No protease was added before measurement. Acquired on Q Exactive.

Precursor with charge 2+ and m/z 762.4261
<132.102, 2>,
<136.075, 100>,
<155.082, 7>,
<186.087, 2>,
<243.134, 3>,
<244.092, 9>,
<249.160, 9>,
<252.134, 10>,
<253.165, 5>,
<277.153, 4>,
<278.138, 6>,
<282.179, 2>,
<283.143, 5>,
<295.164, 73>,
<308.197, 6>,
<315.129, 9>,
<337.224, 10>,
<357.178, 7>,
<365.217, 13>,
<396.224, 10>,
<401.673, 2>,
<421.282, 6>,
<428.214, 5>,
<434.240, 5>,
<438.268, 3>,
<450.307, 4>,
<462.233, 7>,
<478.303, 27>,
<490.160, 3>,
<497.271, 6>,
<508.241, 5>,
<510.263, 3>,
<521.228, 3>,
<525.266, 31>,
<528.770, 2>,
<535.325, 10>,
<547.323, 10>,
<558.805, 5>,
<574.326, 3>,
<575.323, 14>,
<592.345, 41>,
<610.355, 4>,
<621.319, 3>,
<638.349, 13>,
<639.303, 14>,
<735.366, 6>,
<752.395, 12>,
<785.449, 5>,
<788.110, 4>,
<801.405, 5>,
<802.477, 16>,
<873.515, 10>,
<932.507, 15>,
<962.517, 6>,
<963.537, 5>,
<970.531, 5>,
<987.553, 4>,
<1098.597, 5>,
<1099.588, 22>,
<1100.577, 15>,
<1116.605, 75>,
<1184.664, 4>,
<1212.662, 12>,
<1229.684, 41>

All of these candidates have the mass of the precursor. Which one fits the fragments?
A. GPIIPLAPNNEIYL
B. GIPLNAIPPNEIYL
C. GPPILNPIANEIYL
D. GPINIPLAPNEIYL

Answer: C (GPPILNPIANEIYL).

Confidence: 99%
Assigned peaks: 136.075 -> Imm-Y, 1116.605 -> b11, 295.164 -> y2, 592.345 -> b6, 1229.684 -> b12, 525.266 -> int PIANE, 478.303 -> b5, 1099.588 -> b11-NH3, 802.477 -> b8, 932.507 -> y8, 575.323 -> b6-NH3, 365.217 -> b4, 638.349 -> int PIANEI, 1212.662 -> b12-NH3, 873.515 -> b9, 252.134 -> b3, 337.224 -> a4, 535.325 -> int PPILN, 396.224 -> int NPIA, 244.092 -> int NE, 315.129 -> int ANE, 357.178 -> int NEI, 155.082 -> b2, 421.282 -> int PPIL, 308.197 -> int PPI, 970.531 -> b10-NH3, 1098.597 -> b11-H2O, 785.449 -> b8-NH3, 428.214 -> int IANE, 450.307 -> a5, 987.553 -> b10, 277.153 -> y2-H2O, 438.268 -> int PILN, 243.134 -> int EI, 574.326 -> b6-H2O, 282.179 -> int PIA, 186.087 -> int AN, 132.102 -> y1